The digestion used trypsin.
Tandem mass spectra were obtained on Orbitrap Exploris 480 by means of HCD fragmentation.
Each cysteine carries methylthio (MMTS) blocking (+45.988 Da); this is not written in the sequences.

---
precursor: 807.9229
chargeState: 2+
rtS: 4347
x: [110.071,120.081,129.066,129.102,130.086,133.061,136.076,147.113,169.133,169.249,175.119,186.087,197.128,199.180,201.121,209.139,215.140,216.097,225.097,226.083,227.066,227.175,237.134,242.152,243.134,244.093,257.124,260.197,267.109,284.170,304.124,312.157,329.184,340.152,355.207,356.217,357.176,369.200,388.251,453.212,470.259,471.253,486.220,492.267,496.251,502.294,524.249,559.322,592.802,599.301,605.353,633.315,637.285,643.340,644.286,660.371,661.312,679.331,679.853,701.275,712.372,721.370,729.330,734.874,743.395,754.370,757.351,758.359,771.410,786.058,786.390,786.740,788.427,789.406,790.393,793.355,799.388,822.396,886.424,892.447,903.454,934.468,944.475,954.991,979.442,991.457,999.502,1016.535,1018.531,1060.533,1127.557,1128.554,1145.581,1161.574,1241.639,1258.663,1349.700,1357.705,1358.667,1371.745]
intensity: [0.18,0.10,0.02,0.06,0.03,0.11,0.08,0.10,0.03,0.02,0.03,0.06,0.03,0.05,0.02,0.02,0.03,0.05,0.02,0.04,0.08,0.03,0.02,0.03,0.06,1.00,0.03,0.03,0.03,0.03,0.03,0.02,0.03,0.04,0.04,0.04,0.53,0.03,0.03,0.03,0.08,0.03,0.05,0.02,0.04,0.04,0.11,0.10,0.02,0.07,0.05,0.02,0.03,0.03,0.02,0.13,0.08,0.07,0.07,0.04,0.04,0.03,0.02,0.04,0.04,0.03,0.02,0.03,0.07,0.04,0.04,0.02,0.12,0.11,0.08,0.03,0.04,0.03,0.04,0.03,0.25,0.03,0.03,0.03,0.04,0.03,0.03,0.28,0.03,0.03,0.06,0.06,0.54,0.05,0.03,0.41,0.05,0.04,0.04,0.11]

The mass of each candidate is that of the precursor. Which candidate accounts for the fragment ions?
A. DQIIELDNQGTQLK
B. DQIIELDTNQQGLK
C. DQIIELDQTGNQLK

Option C.

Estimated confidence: firm
Peak labels: 244.09 -> b2 | 1145.58 -> y10 | 357.18 -> b3 | 1258.66 -> y11 | 1016.54 -> y9 | 903.45 -> y8 | 660.37 -> y6 | 788.43 -> y7 | 1371.75 -> y12 | 559.32 -> y5 | 147.11 -> y1 | 470.26 -> b4 | 227.07 -> b2-17 | 599.30 -> b5 | 1128.55 -> y10-17 | 129.10 -> y1-18 | 1127.56 -> y10-18 | 243.13 -> int. IE | 216.10 -> a2 | 199.18 -> int. II-28 | 486.22 -> int. ELDQ | 356.22 -> int. IIE | 226.08 -> b2-18 | 886.42 -> y8-17 | 340.15 -> b3-17 | 502.29 -> y4 | 227.18 -> int. II | 1241.64 -> y11-17 | 260.20 -> y2 | 329.18 -> a3 | 215.14 -> int. IE-28 | 388.25 -> y3 | 999.50 -> y9-17 | 130.09 -> y1-17 | 242.15 -> int. QI | 643.34 -> y6-17